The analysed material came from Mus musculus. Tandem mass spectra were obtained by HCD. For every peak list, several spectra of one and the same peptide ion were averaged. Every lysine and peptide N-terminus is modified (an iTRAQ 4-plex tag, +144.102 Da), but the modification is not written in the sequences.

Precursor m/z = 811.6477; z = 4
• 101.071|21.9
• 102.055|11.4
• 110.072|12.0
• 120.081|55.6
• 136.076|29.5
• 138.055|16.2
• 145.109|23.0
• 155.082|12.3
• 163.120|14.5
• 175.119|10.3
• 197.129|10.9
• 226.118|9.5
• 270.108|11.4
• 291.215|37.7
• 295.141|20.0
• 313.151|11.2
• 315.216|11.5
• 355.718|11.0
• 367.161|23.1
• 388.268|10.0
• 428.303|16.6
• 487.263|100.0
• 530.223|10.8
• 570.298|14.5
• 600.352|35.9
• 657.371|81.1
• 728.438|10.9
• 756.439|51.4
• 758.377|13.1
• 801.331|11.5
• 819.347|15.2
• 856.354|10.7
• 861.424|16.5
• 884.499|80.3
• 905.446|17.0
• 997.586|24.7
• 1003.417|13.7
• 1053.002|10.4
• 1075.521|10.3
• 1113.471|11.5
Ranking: {"VALGDGVQLPPGDYSTTPGGTLFSTT[Phospho]PGGTR": 0.85}
Modified residues: phosphorylation on T26
Calculated monoisotopic mass: 3242.5618 Da
Cleavages seen: 11 of 30
Protein match: Eukaryotic translation initiation factor 4E-binding protein 1 (Eif4ebp1, Q60876)
Species: Mus musculus
Fragment annotation: 487.263: y5+; 657.371: b6+; 884.499: b8+; 120.081: immonium F; 756.439: b7+; 600.352: b5+; 136.076: immonium Y; 997.586: b9+; 367.161: internal-PPGD; 145.109: whole tag; 101.071: immonium Q; 905.446: y9-H3PO4+; 428.303: b3+; 570.298: y6-H3PO4+; 1003.417: y9+; 758.377: y8-H3PO4+; 155.082: internal-PG; 315.216: b2+; 270.108: internal-PGD; 313.151: internal-TPGG; 728.438: a7+; 530.223: internal-PPGDY; 856.354: y8+; 175.119: y1+